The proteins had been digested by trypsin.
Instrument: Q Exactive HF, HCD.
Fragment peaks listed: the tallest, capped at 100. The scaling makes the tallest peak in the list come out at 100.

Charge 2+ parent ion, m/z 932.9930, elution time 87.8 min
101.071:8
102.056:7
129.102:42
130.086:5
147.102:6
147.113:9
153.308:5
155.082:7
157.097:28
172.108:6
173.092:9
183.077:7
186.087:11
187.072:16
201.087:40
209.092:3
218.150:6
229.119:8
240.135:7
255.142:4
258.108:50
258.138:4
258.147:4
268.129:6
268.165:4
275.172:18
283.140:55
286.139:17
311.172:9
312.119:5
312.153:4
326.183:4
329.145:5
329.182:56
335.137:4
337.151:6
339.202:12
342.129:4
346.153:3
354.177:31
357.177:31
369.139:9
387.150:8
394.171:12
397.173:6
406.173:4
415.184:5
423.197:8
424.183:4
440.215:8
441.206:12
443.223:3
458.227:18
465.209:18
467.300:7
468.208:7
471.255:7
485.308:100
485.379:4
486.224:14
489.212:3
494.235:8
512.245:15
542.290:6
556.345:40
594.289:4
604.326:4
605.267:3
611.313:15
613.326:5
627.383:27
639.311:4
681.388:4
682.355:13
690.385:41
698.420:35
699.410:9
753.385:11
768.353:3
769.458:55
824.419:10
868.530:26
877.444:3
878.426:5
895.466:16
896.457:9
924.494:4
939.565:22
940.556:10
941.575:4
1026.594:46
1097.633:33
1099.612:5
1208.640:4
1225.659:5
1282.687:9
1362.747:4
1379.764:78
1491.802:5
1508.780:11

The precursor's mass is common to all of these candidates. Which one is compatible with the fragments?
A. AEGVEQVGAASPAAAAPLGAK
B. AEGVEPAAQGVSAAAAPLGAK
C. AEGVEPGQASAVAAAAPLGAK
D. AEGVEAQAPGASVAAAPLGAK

Answer: C
Series b and y, matched ions: 15 for A, 16 for B, 19 for C and 14 for D.

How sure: 0.99
Peak identities: imm. Q = 101.071; imm. E = 102.056; y1-H2O = 129.102; y1-NH3 = 130.086; y1 = 147.113; internal PG = 155.082; internal GV = 157.097; a2 = 173.092; b2-H2O = 183.077; internal GQ = 186.087; internal EG = 187.072; b2 = 201.087; y2 = 218.150; internal VE = 229.119; internal AAP = 240.135; b3 = 258.108; y3-NH3 = 258.147; internal EGV-H2O = 268.129; internal PLG = 268.165; y3 = 275.172; internal PGQ = 283.140; internal EGV = 286.139; internal AAAP = 311.172; a4 = 329.182; internal APLG = 339.202; internal PGQA = 354.177; b4 = 357.177; internal EGVE = 415.184; a5 = 458.227; b5-H2O = 468.208; y5 = 485.308; b5 = 486.224; internal PGQASA = 512.245; y6 = 556.345; y7 = 627.383; y8-NH3 = 681.388; y16^2 = 690.385; y8 = 698.420; b8 = 768.353; y9 = 769.458; y10 = 868.530; y11 = 939.565; y12 = 1026.594; y13 = 1097.633; y16-NH3 = 1362.747; y16 = 1379.764